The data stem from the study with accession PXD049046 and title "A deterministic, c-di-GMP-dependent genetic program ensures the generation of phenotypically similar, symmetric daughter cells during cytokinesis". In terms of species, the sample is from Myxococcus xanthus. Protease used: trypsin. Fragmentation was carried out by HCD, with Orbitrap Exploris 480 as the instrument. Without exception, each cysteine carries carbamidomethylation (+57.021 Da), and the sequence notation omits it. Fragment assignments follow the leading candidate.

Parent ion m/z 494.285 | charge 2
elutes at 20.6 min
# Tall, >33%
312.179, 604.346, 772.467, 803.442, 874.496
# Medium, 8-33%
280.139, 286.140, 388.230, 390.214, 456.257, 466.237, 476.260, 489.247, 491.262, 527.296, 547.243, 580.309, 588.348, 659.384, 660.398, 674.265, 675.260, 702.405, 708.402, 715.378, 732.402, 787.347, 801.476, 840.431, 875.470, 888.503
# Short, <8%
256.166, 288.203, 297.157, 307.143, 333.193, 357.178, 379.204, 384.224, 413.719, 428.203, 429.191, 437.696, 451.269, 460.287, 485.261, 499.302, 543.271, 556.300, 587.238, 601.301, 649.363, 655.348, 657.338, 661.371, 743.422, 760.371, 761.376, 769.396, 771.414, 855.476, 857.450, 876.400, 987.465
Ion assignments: 256.166 = b3+, 333.193 = y2+, 384.224 = b4+, 390.214 = y3+, 491.262 = y4+, 604.346 = y5+, 715.378 = y6-NH3+, 732.402 = y6+, 803.442 = y7+, 857.450 = y8-NH3+
Candidates, best first:
1) LAAQLTGWK 99%
Formula: C46H74N12O12
Backbone bonds with an ion: 6 of 8
From protein: Transcription termination/antitermination protein NusA (nusA, A0AAE6KRH6)
Protein's organism: Myxococcus xanthus
Measured neutral mass: 986.555 Da
Order taken from the database: L1-A2, W8-K9
Probable second peptide in the scan: DMMNLSLSCDHR, charge 3, m/z 493.54; its peaks: 312.179 = y2+, 587.238 = y4+, 674.265 = y5+, 787.347 = y6+, 987.465 = y8+